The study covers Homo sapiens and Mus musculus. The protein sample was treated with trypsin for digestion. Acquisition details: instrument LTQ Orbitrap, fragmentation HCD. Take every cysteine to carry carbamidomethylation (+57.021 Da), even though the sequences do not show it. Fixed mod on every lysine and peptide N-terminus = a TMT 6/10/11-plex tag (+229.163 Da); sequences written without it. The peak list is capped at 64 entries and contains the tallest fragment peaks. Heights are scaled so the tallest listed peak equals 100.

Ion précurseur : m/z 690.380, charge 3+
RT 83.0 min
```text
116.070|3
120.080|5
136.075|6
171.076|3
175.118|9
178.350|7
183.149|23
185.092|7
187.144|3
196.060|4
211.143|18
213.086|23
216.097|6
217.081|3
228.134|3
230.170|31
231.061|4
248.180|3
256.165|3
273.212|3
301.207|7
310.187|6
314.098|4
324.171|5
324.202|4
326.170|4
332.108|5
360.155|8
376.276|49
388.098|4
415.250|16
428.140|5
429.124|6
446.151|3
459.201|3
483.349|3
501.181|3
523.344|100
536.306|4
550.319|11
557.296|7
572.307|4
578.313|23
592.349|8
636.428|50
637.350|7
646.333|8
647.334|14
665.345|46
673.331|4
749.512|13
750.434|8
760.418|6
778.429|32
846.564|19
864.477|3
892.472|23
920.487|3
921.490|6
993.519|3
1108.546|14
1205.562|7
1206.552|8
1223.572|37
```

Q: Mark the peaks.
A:
  376.276 y1
  523.344 y2
  636.428 y3
  749.512 y4
  846.564 y5
  301.207 b1
  415.250 b2
  578.313 b3
  665.345 b4
  778.429 b5
  892.472 b6
  993.519 b7
  1108.546 b8
  1223.572 b9
  637.350 y9-H2O 2+
  647.334 b4-H2O
  760.418 b5-H2O
  1205.562 b9-H2O
  1206.552 b9-NH3
  273.212 a1
  550.319 a3
  750.434 a5
  864.477 a6
  183.149 internal PL-CO
  185.092 internal DP-CO
  211.143 internal PL
  213.086 internal DP
  216.097 internal NT
  217.081 internal TD
  228.134 internal LN
  231.061 internal DD
  314.098 internal TDD-H2O
  326.170 internal DPL
  332.108 internal TDD
  446.151 internal NTDD
  120.080 imm(F)
  136.075 imm(Y)
  230.170 cleaved tag

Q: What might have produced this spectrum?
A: ANYSLNTDDPLIFK
How sure: secure, 99%
Next best: none found

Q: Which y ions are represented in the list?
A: y1, y2, y3, y4 and y5.

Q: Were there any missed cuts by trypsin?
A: Count: 0.